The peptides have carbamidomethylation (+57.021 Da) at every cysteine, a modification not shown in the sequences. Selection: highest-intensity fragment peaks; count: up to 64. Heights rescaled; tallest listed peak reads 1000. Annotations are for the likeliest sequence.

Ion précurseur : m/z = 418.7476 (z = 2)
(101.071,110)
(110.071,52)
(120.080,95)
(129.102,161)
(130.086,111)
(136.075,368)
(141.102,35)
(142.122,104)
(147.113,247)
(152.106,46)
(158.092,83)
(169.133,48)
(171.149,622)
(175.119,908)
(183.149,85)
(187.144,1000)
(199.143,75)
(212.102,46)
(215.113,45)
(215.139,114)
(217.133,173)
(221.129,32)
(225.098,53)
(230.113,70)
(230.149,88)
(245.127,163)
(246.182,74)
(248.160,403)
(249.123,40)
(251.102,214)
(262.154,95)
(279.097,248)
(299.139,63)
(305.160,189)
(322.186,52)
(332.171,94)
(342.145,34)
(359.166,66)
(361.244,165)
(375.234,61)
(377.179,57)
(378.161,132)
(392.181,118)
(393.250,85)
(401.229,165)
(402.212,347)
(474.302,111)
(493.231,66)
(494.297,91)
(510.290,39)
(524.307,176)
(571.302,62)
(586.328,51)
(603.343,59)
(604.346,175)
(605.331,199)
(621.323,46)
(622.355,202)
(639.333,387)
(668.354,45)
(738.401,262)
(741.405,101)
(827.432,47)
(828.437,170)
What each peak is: 147.113 (y1 +K) | 246.182 (y2 +V) | 393.250 (y3 +F) | 494.297 (y4 +T) | 622.355 (y5 +Q) | 215.139 (b2 +TI) | 129.102 (y1-H2O) | 130.086 (y1-NH3) | 604.346 (y5-H2O) | 605.331 (y5-NH3) | 187.144 (a2) | 377.179 (QTF internal) | 101.071 (immonium Q) | 120.080 (immonium F)
Hits:
* TIQTFVK | 99%
Modifications: none
Formula: C39H65N9O11
Precursor mass error: +0.3 ppm
Share of listed intensity explained: 27%
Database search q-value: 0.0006

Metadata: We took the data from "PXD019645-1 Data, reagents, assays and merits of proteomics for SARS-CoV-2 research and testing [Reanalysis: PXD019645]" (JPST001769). The proteins were cleaved with trypsin. Instrument: Orbitrap Fusion Lumos.